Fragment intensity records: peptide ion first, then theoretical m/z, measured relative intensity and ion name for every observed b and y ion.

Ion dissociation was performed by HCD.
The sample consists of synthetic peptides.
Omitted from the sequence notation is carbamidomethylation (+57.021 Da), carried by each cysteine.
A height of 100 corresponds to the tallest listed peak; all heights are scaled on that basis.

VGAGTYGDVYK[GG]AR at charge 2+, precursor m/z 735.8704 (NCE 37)
productMz:922.474 | ab:100 | ann:y7
productMz:1085.537 | ab:58 | ann:y8
productMz:750.426 | ab:50 | ann:y5
productMz:651.357 | ab:34 | ann:y4
productMz:865.453 | ab:27 | ann:y6
productMz:157.097 | ab:24 | ann:b2
productMz:175.119 | ab:23 | ann:y1
productMz:1243.607 | ab:21 | ann:y10
productMz:488.294 | ab:13 | ann:y3
productMz:1186.585 | ab:13 | ann:y9
productMz:246.156 | ab:11 | ann:y2
productMz:1371.665 | ab:8 | ann:y12
productMz:228.134 | ab:5 | ann:b3
productMz:1225.585 | ab:3 | ann:b11
productMz:1314.644 | ab:3 | ann:y11
productMz:613.296 | ab:2 | ann:b11²⁺
productMz:721.315 | ab:2 | ann:b8

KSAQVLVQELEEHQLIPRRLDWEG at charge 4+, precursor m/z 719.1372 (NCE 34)
productMz:889.453 | ab:100 | ann:y14²⁺
productMz:514.298 | ab:85 | ann:b5
productMz:627.382 | ab:85 | ann:b6
productMz:945.995 | ab:76 | ann:y15²⁺
productMz:1010.516 | ab:73 | ann:y16²⁺
productMz:824.931 | ab:61 | ann:y13²⁺
productMz:760.410 | ab:54 | ann:y12²⁺
productMz:1074.545 | ab:54 | ann:y17²⁺
productMz:726.451 | ab:44 | ann:b7
productMz:1124.079 | ab:32 | ann:y18²⁺
productMz:691.881 | ab:24 | ann:y11²⁺
productMz:415.230 | ab:22 | ann:b4
productMz:752.425 | ab:22 | ann:b19³⁺
productMz:630.999 | ab:17 | ann:y15³⁺
productMz:314.195 | ab:15 | ann:b6²⁺
productMz:854.509 | ab:15 | ann:b8
productMz:983.552 | ab:15 | ann:b9
productMz:507.276 | ab:12 | ann:y12³⁺
productMz:1180.621 | ab:12 | ann:y19²⁺
productMz:287.171 | ab:7 | ann:b3
productMz:492.280 | ab:7 | ann:b9²⁺
productMz:627.851 | ab:7 | ann:y10²⁺
productMz:775.373 | ab:7 | ann:y6
productMz:820.440 | ab:7 | ann:y20³⁺
productMz:1230.156 | ab:7 | ann:y20²⁺
productMz:216.134 | ab:5 | ann:b2
productMz:363.729 | ab:5 | ann:b7²⁺
productMz:514.767 | ab:5 | ann:y8²⁺
productMz:700.392 | ab:5 | ann:b18³⁺
productMz:749.722 | ab:5 | ann:y18³⁺
productMz:787.417 | ab:5 | ann:y19³⁺
productMz:1028.527 | ab:5 | ann:y8
productMz:388.190 | ab:2 | ann:y6²⁺

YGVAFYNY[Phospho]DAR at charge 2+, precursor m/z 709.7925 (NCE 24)
productMz:881.319 | ab:100 | ann:y6
productMz:1028.387 | ab:98 | ann:y7
productMz:1099.424 | ab:84 | ann:y8
productMz:320.160 | ab:57 | ann:b3
productMz:718.256 | ab:38 | ann:y5
productMz:221.092 | ab:35 | ann:b2
productMz:391.198 | ab:29 | ann:b4
productMz:246.156 | ab:24 | ann:y2
productMz:599.750 | ab:19 | ann:y9²⁺
productMz:550.216 | ab:18 | ann:y8²⁺
productMz:538.266 | ab:17 | ann:b5
productMz:514.697 | ab:14 | ann:y7²⁺
productMz:604.213 | ab:10 | ann:y4
productMz:1173.429 | ab:9 | ann:b9
productMz:441.163 | ab:7 | ann:y6²⁺
productMz:628.261 | ab:7 | ann:y10²⁺
productMz:1255.514 | ab:6 | ann:y10
productMz:361.183 | ab:5 | ann:y3
productMz:175.119 | ab:4 | ann:y1
productMz:1198.493 | ab:4 | ann:y9

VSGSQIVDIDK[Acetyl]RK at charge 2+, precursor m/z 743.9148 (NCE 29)
productMz:915.526 | ab:100 | ann:y7
productMz:816.457 | ab:69 | ann:y6
productMz:694.381 | ab:63 | ann:y12²⁺
productMz:650.865 | ab:52 | ann:y11²⁺
productMz:1028.610 | ab:43 | ann:y8
productMz:701.430 | ab:41 | ann:y5
productMz:572.304 | ab:29 | ann:b6
productMz:473.319 | ab:28 | ann:y3
productMz:588.346 | ab:25 | ann:y4
productMz:459.220 | ab:22 | ann:b5
productMz:786.399 | ab:20 | ann:b8
productMz:1156.668 | ab:20 | ann:y9
productMz:622.354 | ab:17 | ann:y10²⁺
productMz:578.838 | ab:7 | ann:y9²⁺
productMz:147.113 | ab:4 | ann:y1
productMz:187.108 | ab:4 | ann:b2

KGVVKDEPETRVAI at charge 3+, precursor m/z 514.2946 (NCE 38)
productMz:785.452 | ab:100 | ann:y7
productMz:559.356 | ab:60 | ann:y5
productMz:688.399 | ab:38 | ann:y6
productMz:393.229 | ab:33 | ann:y7²⁺
productMz:1029.521 | ab:25 | ann:y9
productMz:384.261 | ab:23 | ann:b4
productMz:914.494 | ab:17 | ann:y8
productMz:579.312 | ab:14 | ann:y10²⁺
productMz:285.192 | ab:12 | ann:b3
productMz:132.102 | ab:11 | ann:y1
productMz:706.891 | ab:10 | ann:y13²⁺
productMz:1157.616 | ab:9 | ann:y10
productMz:458.309 | ab:7 | ann:y4
productMz:203.139 | ab:5 | ann:y2
productMz:314.195 | ab:5 | ann:b6²⁺
productMz:628.846 | ab:5 | ann:y11²⁺
productMz:756.425 | ab:5 | ann:b7
productMz:512.355 | ab:4 | ann:b5
productMz:620.338 | ab:4 | ann:b11²⁺
productMz:627.382 | ab:4 | ann:b6
productMz:186.124 | ab:3 | ann:b2
productMz:378.716 | ab:2 | ann:b7²⁺
productMz:705.391 | ab:2 | ann:b13²⁺
productMz:427.243 | ab:1 | ann:b8²⁺
productMz:1256.684 | ab:1 | ann:y11